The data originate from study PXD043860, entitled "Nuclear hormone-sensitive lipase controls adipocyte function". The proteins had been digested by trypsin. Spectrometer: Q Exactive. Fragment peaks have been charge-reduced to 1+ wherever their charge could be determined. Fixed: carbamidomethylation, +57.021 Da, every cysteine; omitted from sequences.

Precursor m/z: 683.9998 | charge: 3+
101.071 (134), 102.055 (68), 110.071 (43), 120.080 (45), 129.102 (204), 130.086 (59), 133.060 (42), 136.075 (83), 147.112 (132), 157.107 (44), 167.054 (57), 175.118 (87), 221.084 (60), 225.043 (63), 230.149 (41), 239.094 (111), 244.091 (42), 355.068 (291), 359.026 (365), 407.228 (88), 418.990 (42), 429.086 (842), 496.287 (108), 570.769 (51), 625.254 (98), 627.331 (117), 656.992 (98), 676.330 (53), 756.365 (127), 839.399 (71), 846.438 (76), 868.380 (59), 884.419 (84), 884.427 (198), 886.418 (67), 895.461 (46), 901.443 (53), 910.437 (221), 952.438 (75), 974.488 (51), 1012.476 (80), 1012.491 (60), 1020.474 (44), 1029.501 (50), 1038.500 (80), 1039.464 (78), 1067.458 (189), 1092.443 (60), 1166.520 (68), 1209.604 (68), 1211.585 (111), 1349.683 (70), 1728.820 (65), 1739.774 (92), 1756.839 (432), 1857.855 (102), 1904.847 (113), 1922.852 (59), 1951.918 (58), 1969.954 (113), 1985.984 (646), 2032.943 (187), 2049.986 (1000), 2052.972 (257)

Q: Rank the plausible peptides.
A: RPLEMEQQQAYRPEM[Oxidation]K
Estimated confidence: very high, 99%

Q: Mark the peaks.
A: y1 +K 147.112, y6 839.399, y7 +A 910.437, y8 +Q 1038.500, b4 496.287, b5 +M 627.331, b6 +E 756.365, b7 +Q 884.427, b8 +Q 1012.491, b9++ +Q 570.769, b10 +A 1211.585, b14 1756.839, b15++ +M[Oxidation] 952.438, y1-H2O 129.102, y1-NH3 130.086, y2-CH4SO 230.149, y7-CH4SO 846.438, y8-H2O 1020.474, b3-H2O++ 175.118, p 2049.986, immonium Q 101.071, immonium E 102.055, immonium Y 136.075

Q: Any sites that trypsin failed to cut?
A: The peptide contains none.

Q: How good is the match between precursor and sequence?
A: m/z (calc) = 683.9997; error = +0.2 ppm.

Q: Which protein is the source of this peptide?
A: Heterogeneous nuclear ribonucleoprotein U-like protein 1 (HNRNPUL1, Q9BUJ2), residues 127 to 142.

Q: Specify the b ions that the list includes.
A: b4, b5, b6, b7, b8, b9, b10, b14 and b15.